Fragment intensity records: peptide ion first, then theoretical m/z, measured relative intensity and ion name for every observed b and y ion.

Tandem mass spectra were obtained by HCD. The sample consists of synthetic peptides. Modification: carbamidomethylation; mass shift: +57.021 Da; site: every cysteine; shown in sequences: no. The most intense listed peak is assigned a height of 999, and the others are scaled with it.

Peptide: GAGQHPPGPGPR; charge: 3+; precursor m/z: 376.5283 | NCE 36
129.066   200 = b2+,
175.119   160 = y1+,
186.087   35 = b3+,
213.627   41 = y4++,
272.172   33 = y2+,
290.664   92 = y6++,
329.193   123 = y3+,
339.190   285 = y7++,
407.720   22 = y8++,
426.246   217 = y4+,
483.267   227 = y5+,
580.320   503 = y6+,
645.310   30 = b7+,
677.373   999 = y7+,
814.432   78 = y8+

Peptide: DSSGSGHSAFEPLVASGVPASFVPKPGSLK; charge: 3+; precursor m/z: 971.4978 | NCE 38
147.113   66 = y1+,
203.066   23 = b2+,
260.197   28 = y2+,
347.229   40 = y3+,
404.250   26 = y4+,
467.188   20 = b10++,
501.303   999 = y5+,
530.313   20 = y10++,
531.710   106 = b11++,
580.236   433 = b12++,
614.358   88 = y12++,
628.232   136 = b7+,
629.398   50 = y6+,
636.778   170 = b13++,
686.312   80 = b14++,
715.264   131 = b8+,
721.831   33 = b15++,
726.451   856 = y7+,
786.301   190 = b9+,
825.519   87 = y8+,
933.370   262 = b10+,
1059.620   119 = y10+,
1062.412   671 = b11+,
1099.615   19 = y22++,
1130.657   49 = y11+,
1159.465   36 = b12+,
1227.710   425 = y12+,
1272.549   247 = b13+,
1371.618   33 = b14+,
1383.799   33 = y14+,
1541.869   20 = y16+,
1586.708   23 = b17+

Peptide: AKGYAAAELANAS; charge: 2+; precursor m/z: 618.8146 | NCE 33
106.050   224 = y1+,
177.087   628 = y2+,
200.139   276 = b2+,
257.161   49 = b3+,
291.130   216 = y3+,
317.171   20 = b7++,
362.167   78 = y4+,
381.693   186 = b8++,
420.224   210 = b4+,
438.235   225 = b9++,
473.753   77 = b10++,
475.251   37 = y5+,
491.261   292 = b5+,
530.775   122 = b11++,
562.298   376 = b6+,
566.293   199 = b12++,
633.336   351 = b7+,
762.378   999 = b8+,
875.462   647 = b9+,
946.499   503 = b10+,
1060.542   270 = b11+,
1131.579   17 = b12+

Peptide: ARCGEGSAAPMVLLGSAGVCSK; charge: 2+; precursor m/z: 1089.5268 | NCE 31
147.113   276 = y1+,
234.145   209 = y2+,
394.175   896 = y3+,
493.244   200 = y4+,
544.734   303 = b11++,
550.265   802 = y5+,
594.268   299 = b12++,
621.302   379 = y6+,
650.810   402 = b13++,
707.352   219 = b14++,
708.334   364 = y7+,
765.356   999 = y8+,
789.331   199 = b8+,
860.368   991 = b9+,
878.440   463 = y9+,
991.524   559 = y10+,
1088.461   204 = b11+,
1187.530   698 = b12+,
1300.614   564 = b13+,
1318.686   617 = y13+,
1413.698   852 = b14+,
1470.719   344 = b15+,
1628.788   269 = b17+,
1784.878   296 = b19+

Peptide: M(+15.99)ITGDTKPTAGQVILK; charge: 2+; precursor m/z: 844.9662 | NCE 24
147.113   159 = y1+,
260.197   317 = y2+,
261.127   276 = b2+,
362.174   238 = b3+,
373.281   178 = y3+,
472.349   100 = y4+,
534.223   423 = b5+,
609.295   229 = b12++,
635.271   202 = b6+,
657.429   57 = y6+,
658.829   562 = b13++,
664.383   65 = y13++,
714.906   562 = y14++,
715.371   38 = b14++,
763.365   185 = b7+,
771.448   44 = y15++,
771.913   96 = b15++,
926.567   999 = y9+,
1054.662   139 = y10+,
1155.710   354 = y11+,
1217.583   45 = b12+,
1316.651   106 = b13+,
1327.758   177 = y13+,
1428.806   179 = y14+,
1542.820   52 = b15+

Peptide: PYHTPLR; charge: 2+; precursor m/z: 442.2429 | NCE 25
175.119   113 = y1+,
261.123   286 = b2+,
312.185   999 = y5++,
385.256   147 = y3+,
393.716   380 = y6++,
486.303   553 = y4+,
623.362   815 = y5+,
786.426   99 = y6+

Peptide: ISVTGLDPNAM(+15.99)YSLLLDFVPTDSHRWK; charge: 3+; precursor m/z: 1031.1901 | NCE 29
147.113   49 = y1+,
201.123   333 = b2+,
401.239   76 = b4+,
458.261   76 = b5+,
513.759   264 = y8++,
571.345   67 = b6+,
686.372   170 = b7+,
694.341   63 = y11++,
713.384   191 = y5+,
828.411   82 = y6+,
1026.512   573 = y8+,
1203.599   999 = y20++,
1261.113   314 = y21++,
1272.648   121 = y10+,
1317.655   120 = y22++,
1346.165   226 = y23++,
1387.675   89 = y11+,
1396.689   218 = y24++

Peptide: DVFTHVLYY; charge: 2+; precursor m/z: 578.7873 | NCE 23
182.081   810 = y1+,
215.103   185 = b2+,
345.145   584 = y2+,
350.177   9 = b6++,
362.171   23 = b3+,
406.719   34 = b7++,
458.229   14 = y3+,
471.740   67 = y7++,
488.250   114 = b8++,
557.297   11 = y4+,
600.278   43 = b5+,
694.356   25 = y5+,
699.346   205 = b6+,
795.404   80 = y6+,
812.430   999 = b7+,
942.472   447 = y7+,
975.493   913 = b8+